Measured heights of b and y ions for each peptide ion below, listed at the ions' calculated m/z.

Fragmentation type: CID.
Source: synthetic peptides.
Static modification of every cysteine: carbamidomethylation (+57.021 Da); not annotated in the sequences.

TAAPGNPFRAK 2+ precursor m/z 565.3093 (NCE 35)
mass_to_charge = 443.748 | intensity = 100 | ann = y8++
mass_to_charge = 479.267 | intensity = 47 | ann = y9++
mass_to_charge = 886.489 | intensity = 25 | ann = y8
mass_to_charge = 618.372 | intensity = 14 | ann = y5
mass_to_charge = 173.092 | intensity = 4 | ann = b2
mass_to_charge = 244.129 | intensity = 4 | ann = b3
mass_to_charge = 983.506 | intensity = 4 | ann = b10
mass_to_charge = 512.246 | intensity = 3 | ann = b6
mass_to_charge = 732.415 | intensity = 3 | ann = y6
mass_to_charge = 789.437 | intensity = 3 | ann = y7
mass_to_charge = 912.469 | intensity = 3 | ann = b9
mass_to_charge = 957.526 | intensity = 3 | ann = y9
mass_to_charge = 514.785 | intensity = 2 | ann = y10++
mass_to_charge = 521.319 | intensity = 2 | ann = y4
mass_to_charge = 366.711 | intensity = 1 | ann = y6++
mass_to_charge = 395.222 | intensity = 1 | ann = y7++

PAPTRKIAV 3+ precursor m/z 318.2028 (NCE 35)
mass_to_charge = 392.756 | intensity = 100 | ann = y7++
mass_to_charge = 428.274 | intensity = 30 | ann = y8++
mass_to_charge = 169.097 | intensity = 13 | ann = b2
mass_to_charge = 418.261 | intensity = 9 | ann = b8++
mass_to_charge = 382.742 | intensity = 5 | ann = b7++
mass_to_charge = 118.086 | intensity = 3 | ann = y1
mass_to_charge = 189.123 | intensity = 2 | ann = y2

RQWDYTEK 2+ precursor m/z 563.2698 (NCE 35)
mass_to_charge = 586.273 | intensity = 100 | ann = b4
mass_to_charge = 540.266 | intensity = 88 | ann = y4
mass_to_charge = 979.427 | intensity = 31 | ann = b7
mass_to_charge = 850.384 | intensity = 17 | ann = b6
mass_to_charge = 749.337 | intensity = 11 | ann = b5
mass_to_charge = 276.155 | intensity = 6 | ann = y2
mass_to_charge = 377.203 | intensity = 6 | ann = y3
mass_to_charge = 471.246 | intensity = 6 | ann = b3
mass_to_charge = 655.293 | intensity = 3 | ann = y5
mass_to_charge = 969.431 | intensity = 3 | ann = y7
mass_to_charge = 285.167 | intensity = 2 | ann = b2
mass_to_charge = 490.217 | intensity = 2 | ann = b7++
mass_to_charge = 841.373 | intensity = 2 | ann = y6
mass_to_charge = 425.696 | intensity = 1 | ann = b6++
mass_to_charge = 485.219 | intensity = 1 | ann = y7++

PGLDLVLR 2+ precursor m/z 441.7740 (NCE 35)
mass_to_charge = 785.488 | intensity = 100 | ann = y7
mass_to_charge = 615.382 | intensity = 97 | ann = y5
mass_to_charge = 500.355 | intensity = 88 | ann = y4
mass_to_charge = 383.193 | intensity = 71 | ann = b4
mass_to_charge = 728.466 | intensity = 58 | ann = y6
mass_to_charge = 387.271 | intensity = 40 | ann = y3
mass_to_charge = 155.081 | intensity = 31 | ann = b2
mass_to_charge = 268.166 | intensity = 23 | ann = b3
mass_to_charge = 288.203 | intensity = 21 | ann = y2
mass_to_charge = 496.277 | intensity = 13 | ann = b5
mass_to_charge = 175.119 | intensity = 11 | ann = y1
mass_to_charge = 595.345 | intensity = 10 | ann = b6
mass_to_charge = 364.737 | intensity = 8 | ann = y6++
mass_to_charge = 708.429 | intensity = 6 | ann = b7
mass_to_charge = 393.248 | intensity = 2 | ann = y7++

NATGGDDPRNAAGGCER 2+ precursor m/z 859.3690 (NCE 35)
mass_to_charge = 544.257 | intensity = 100 | ann = y10++
mass_to_charge = 1087.506 | intensity = 14 | ann = y10
mass_to_charge = 631.232 | intensity = 6 | ann = b7
mass_to_charge = 834.352 | intensity = 3 | ann = y8
mass_to_charge = 578.235 | intensity = 2 | ann = y5
mass_to_charge = 601.770 | intensity = 2 | ann = y11++
mass_to_charge = 649.272 | intensity = 1 | ann = y6

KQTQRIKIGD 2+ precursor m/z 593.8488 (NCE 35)
mass_to_charge = 498.819 | intensity = 100 | ann = b8++
mass_to_charge = 527.330 | intensity = 82 | ann = b9++
mass_to_charge = 529.801 | intensity = 65 | ann = y9++
mass_to_charge = 930.537 | intensity = 48 | ann = y8
mass_to_charge = 545.329 | intensity = 31 | ann = y5
mass_to_charge = 883.547 | intensity = 31 | ann = b7
mass_to_charge = 442.277 | intensity = 29 | ann = b7++
mass_to_charge = 755.452 | intensity = 27 | ann = b6
mass_to_charge = 1058.595 | intensity = 15 | ann = y9
mass_to_charge = 432.245 | intensity = 12 | ann = y4
mass_to_charge = 465.772 | intensity = 10 | ann = y8++
mass_to_charge = 304.150 | intensity = 9 | ann = y3
mass_to_charge = 642.368 | intensity = 8 | ann = b5
mass_to_charge = 701.430 | intensity = 7 | ann = y6
mass_to_charge = 829.489 | intensity = 7 | ann = y7
mass_to_charge = 378.230 | intensity = 5 | ann = b6++
mass_to_charge = 257.161 | intensity = 4 | ann = b2
mass_to_charge = 415.248 | intensity = 2 | ann = y7++
mass_to_charge = 486.267 | intensity = 2 | ann = b4
mass_to_charge = 191.066 | intensity = 1 | ann = y2
mass_to_charge = 351.219 | intensity = 1 | ann = y6++

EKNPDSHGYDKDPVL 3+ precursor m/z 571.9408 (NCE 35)
mass_to_charge = 522.261 | intensity = 100 | ann = y9++
mass_to_charge = 728.839 | intensity = 60 | ann = y13++
mass_to_charge = 565.777 | intensity = 54 | ann = y10++
mass_to_charge = 671.817 | intensity = 47 | ann = y12++
mass_to_charge = 791.860 | intensity = 13 | ann = b14++
mass_to_charge = 906.457 | intensity = 12 | ann = y8
mass_to_charge = 584.267 | intensity = 8 | ann = b5
mass_to_charge = 328.223 | intensity = 7 | ann = y3
mass_to_charge = 372.188 | intensity = 5 | ann = b3
mass_to_charge = 686.372 | intensity = 5 | ann = y6
mass_to_charge = 623.291 | intensity = 3 | ann = y11++
mass_to_charge = 693.800 | intensity = 3 | ann = b12++
mass_to_charge = 849.435 | intensity = 3 | ann = y7
mass_to_charge = 336.153 | intensity = 2 | ann = b6++
mass_to_charge = 404.683 | intensity = 2 | ann = b7++
mass_to_charge = 443.250 | intensity = 2 | ann = y4
mass_to_charge = 742.326 | intensity = 2 | ann = b13++
mass_to_charge = 792.886 | intensity = 2 | ann = y14++
mass_to_charge = 258.145 | intensity = 1 | ann = b2
mass_to_charge = 514.725 | intensity = 1 | ann = b9++